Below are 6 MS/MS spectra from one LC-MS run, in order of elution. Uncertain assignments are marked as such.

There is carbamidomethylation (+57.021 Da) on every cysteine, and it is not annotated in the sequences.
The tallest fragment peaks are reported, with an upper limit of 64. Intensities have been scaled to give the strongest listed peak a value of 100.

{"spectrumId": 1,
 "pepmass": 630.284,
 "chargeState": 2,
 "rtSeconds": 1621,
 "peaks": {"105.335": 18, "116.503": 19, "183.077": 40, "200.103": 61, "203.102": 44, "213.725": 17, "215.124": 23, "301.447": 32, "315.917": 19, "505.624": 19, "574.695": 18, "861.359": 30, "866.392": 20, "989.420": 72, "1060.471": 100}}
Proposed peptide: AQAGANMRPCPS
Match probability: 0.90
What each peak is:
- y10, 1060.471
- y9, 989.420
- b2, 200.103
- y2, 203.102
- b2-NH3, 183.077
- y7, 861.359

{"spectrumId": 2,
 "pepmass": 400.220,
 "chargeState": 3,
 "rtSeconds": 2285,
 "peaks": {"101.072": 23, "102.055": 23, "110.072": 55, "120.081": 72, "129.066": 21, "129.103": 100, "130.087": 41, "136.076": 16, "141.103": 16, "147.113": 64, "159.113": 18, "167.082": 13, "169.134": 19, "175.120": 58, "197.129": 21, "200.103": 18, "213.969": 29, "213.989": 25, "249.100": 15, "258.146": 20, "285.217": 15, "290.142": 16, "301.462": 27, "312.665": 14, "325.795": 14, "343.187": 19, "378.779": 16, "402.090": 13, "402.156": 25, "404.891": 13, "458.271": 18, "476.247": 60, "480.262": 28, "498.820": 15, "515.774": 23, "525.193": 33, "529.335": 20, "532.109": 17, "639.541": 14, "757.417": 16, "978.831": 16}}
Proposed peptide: unidentified

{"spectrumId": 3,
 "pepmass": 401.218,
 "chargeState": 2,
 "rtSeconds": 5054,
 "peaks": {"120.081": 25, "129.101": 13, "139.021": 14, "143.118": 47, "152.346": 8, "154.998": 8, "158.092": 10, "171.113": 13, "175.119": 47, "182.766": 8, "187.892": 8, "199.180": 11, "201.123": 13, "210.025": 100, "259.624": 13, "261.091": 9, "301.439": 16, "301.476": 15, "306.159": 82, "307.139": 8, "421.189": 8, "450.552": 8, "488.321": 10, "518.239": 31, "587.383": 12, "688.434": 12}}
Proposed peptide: GLLPDMR
Match probability: 0.80
Lower-ranked matches: GLLPMDR (prob. 0.05)
What each peak is for the leading candidate:
- y2, 306.159
- y1, 175.119
- a2, 143.118
- y4, 518.239
- b2, 171.113
- y4²⁺, 259.624
- y1-NH3, 158.092
- y3, 421.189

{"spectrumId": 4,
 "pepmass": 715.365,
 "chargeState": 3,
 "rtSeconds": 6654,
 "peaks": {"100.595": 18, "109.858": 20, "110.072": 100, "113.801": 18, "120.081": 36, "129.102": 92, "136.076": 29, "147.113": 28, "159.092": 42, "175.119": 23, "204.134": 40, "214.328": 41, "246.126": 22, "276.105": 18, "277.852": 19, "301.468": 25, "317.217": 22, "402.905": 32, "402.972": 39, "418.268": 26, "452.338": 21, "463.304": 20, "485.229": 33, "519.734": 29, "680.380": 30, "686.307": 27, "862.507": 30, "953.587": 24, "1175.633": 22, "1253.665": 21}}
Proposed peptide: KVCIDSEHSVDTLLETLGK
Match probability: 0.90
What each peak is:
- imm H, 110.072
- y1-H2O, 129.102
- y2, 204.134
- b8²⁺, 485.229
- b9-H2O²⁺, 519.734
- y1, 147.113
- b12²⁺, 686.307
- y4, 418.268
- y11, 1175.633
- y3, 317.217

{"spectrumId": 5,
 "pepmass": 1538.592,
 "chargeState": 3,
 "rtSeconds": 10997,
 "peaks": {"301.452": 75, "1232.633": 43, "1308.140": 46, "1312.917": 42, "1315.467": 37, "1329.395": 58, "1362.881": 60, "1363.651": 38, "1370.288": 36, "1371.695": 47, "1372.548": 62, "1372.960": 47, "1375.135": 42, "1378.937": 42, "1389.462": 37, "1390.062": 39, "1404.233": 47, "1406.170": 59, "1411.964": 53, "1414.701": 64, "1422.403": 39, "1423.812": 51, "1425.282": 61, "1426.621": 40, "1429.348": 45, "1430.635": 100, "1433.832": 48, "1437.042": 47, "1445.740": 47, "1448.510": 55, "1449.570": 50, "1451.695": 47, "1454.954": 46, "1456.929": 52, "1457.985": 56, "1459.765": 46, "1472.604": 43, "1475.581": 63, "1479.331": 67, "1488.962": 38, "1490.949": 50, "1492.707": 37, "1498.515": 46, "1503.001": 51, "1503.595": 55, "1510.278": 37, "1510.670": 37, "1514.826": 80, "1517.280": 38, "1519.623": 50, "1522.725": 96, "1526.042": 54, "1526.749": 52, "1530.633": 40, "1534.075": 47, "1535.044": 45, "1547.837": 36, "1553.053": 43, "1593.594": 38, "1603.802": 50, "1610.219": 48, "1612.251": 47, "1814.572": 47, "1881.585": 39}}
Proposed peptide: no confident match

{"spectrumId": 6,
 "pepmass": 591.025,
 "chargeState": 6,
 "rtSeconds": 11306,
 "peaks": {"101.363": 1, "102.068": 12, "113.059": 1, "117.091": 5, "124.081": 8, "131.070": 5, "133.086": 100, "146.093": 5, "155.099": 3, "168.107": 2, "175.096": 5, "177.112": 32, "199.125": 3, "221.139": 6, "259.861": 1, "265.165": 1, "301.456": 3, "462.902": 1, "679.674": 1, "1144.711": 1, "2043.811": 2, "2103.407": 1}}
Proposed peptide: unidentified

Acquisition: Taxon: Sus scrofa domesticus. Protease for the digest: trypsin. The peptide ions were fragmented by HCD; the mass spectrometer was Q Exactive HF.